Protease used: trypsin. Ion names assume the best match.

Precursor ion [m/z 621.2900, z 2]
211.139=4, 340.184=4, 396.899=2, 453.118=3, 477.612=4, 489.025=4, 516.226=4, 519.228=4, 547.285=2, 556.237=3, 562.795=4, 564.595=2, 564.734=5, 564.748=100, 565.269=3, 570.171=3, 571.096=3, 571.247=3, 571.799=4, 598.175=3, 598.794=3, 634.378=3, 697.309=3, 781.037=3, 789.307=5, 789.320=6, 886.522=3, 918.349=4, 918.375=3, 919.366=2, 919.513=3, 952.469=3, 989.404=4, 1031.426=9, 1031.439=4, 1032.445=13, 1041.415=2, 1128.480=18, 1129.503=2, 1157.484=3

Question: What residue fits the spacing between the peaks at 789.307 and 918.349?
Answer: The peaks are 129.042 apart, matching glutamate (E) with residue mass 129.043.

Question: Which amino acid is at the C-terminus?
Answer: Arginine, i.e. R.

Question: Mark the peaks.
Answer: {"y5+": 789.307, "y6+": 918.349, "y7+": 1031.439, "y7++": 516.226, "y8+": 1128.480, "y8++": 564.748, "y8-NH3++": 556.237, "PLE internal": 340.184}

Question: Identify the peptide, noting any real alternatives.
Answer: IPLEY(ph)GWQR
Conf.: 0.99

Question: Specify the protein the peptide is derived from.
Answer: Bromodomain adjacent to zinc finger domain protein 2B (BAZ2B, Q9UIF8), residues 747 to 755.

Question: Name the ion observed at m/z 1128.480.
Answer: m/z 1128.480 = y8+; the last 8 residues (PLEYGWQR), charge 1+.

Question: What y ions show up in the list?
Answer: y5, y6, y7 and y8.